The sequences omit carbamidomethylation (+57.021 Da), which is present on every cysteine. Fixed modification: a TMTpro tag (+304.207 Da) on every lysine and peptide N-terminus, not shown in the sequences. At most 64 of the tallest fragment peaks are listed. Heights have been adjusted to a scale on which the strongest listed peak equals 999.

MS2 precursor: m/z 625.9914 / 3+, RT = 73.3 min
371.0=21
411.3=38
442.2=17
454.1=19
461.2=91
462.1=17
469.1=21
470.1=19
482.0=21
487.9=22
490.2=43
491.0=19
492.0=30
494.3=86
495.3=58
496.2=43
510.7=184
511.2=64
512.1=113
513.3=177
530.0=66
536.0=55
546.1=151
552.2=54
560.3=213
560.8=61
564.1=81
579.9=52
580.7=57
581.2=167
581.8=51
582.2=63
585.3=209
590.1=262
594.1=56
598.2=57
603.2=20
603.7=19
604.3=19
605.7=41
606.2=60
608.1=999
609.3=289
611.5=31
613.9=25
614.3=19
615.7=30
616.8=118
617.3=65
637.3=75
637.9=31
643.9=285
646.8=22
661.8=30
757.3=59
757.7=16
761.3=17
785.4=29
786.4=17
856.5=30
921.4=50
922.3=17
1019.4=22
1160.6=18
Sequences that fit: {"GDEDEAVASLPAELR": 0.90}
Modifications: only the fixed ones | Chemical formula: C73[13C]7H131N19[15N]2O30 | Mass error: -1.2 ppm | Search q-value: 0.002 | Taxon: Streptomyces formicae | Neutral mass: 1874.952 Da | Order not shown by the fragments: G1-E3, D4-A6, P11-R15
Ion assignments: 461.2 is b6 2+, 510.7 is b7 2+, 546.1 is b8 2+, 581.2 is b9-H2O 2+ or b9-NH3 2+, 585.3 is y5, 590.1 is b9 2+, 606.2 is b3, 785.4 is y7, 786.4 is y7 iso1, 856.5 is y8, 921.4 is b6, 922.3 is b6 iso1

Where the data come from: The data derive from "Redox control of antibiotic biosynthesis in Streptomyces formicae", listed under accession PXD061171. Organism: Streptomyces formicae. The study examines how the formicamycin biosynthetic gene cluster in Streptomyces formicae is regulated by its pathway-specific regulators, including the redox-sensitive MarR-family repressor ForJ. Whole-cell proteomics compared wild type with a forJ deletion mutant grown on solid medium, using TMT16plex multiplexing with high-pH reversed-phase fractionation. Biomass from SFM agar (5 days, cellophane) lysed in SDS, chloroform/methanol precipitation, trypsin digestion in SDC, TMT16plex labelling, pooled, high-pH reversed-phase fractionation, LC-MS/MS on Orbitrap Eclipse. Sample details: material: whole-cell biomass; medium: SFM agar; time: 5 days growth. The protease used was trypsin. Instrument and fragmentation method: Orbitrap Eclipse, CID. Fragments were measured at unit resolution, so match them within 0.5 m/z.